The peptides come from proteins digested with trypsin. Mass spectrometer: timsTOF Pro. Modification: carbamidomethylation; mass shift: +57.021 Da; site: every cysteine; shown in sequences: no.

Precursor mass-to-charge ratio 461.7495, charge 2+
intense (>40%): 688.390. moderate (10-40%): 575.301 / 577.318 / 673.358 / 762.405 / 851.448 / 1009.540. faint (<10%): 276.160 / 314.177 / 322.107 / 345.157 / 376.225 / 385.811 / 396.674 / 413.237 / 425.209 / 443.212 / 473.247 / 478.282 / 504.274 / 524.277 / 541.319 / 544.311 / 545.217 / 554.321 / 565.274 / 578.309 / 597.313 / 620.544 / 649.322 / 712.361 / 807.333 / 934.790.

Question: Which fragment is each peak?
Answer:
276.16: y2 +EK
504.27: y4 +EV
575.30: y5 +A
688.39: y6 +I
851.45: y7 +Y

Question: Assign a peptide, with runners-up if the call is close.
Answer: AYIAEVEK
Confidence: confident, 99%

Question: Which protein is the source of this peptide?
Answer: 2-isopropylmalate synthase (AM587_10017493, W2NVY1), residues 75 to 82.

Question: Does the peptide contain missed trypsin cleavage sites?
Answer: It has none.